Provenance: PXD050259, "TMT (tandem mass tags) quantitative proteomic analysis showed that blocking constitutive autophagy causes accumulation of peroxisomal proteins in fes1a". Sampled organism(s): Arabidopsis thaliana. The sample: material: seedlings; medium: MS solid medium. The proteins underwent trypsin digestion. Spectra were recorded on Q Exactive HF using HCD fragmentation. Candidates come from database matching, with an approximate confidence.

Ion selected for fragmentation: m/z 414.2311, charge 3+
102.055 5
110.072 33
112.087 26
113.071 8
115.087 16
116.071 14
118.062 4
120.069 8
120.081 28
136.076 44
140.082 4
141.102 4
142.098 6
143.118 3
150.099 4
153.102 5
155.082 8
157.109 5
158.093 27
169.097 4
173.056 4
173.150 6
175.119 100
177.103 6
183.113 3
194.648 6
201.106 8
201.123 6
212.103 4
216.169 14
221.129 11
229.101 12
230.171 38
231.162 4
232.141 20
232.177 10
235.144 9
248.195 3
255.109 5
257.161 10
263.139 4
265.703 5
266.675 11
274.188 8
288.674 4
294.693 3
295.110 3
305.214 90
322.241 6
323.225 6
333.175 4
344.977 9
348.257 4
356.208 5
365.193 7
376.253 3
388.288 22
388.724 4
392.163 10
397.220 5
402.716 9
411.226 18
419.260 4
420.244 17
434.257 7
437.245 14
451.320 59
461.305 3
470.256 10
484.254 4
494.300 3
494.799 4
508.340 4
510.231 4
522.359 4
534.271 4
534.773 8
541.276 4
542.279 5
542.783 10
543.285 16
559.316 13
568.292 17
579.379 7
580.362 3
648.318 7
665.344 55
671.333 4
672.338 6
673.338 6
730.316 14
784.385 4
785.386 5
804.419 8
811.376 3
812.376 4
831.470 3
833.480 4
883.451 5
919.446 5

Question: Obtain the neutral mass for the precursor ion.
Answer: (m/z − 1.00728) × 3 = 1239.671 Da.

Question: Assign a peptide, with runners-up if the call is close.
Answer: [TMTpro]-DRPMYVR, confident

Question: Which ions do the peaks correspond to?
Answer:
112.087 immonium R-NH3
136.076 immonium Y
157.109 y1-H2O
158.093 y1-NH3
175.119 y1
257.161 y2-NH3
274.188 y2
288.674 b2 2+
305.214 whole tag
333.175 y5 2+
392.163 internal PMY
411.226 y6 2+
420.244 b1
484.254 b5 2+
559.316 b2-NH3
568.292 y4
648.318 y5-NH3
665.344 y5
804.419 y6-NH3

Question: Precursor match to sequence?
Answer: m/z calculated: 414.2312. Resulting error: -0.3 ppm.

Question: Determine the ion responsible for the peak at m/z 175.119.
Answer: For m/z 175.119, the assignment is y1: the last residue (R), charge 1+.